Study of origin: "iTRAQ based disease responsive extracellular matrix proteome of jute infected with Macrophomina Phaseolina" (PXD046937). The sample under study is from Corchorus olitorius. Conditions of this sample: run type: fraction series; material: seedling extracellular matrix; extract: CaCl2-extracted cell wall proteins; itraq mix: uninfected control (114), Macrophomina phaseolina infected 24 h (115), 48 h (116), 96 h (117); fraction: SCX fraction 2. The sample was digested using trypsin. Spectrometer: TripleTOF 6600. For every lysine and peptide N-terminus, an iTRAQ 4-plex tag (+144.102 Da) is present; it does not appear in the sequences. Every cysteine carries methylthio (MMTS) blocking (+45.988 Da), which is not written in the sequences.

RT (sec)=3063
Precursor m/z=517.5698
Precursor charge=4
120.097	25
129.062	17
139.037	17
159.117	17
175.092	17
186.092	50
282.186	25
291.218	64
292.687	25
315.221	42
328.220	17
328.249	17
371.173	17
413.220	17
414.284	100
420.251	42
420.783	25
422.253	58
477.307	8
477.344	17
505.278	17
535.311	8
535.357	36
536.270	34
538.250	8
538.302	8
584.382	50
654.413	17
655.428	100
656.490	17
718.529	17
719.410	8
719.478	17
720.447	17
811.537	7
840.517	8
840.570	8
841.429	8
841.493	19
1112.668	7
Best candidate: VAVLGAAGGIGQPLALLMK
Probability correct: 90%
Modified residues: only the fixed ones; Formula: C89[13C]6H167N23[15N]2O23S; Calculated mass: 2066.2529 Da; Mass error: -1.4 ppm; Protein's organism: Corchorus olitorius; Measured neutral mass: 2066.250 Da; Order taken from the database: V1-A2, L4-G5, A7-G9, I10-L17
Fragment annotation:
m/z 291.22: y1
m/z 422.25: y2
m/z 315.22: b2
m/z 414.28: b3
m/z 584.38: b5
m/z 655.43: b6
m/z 840.52: b9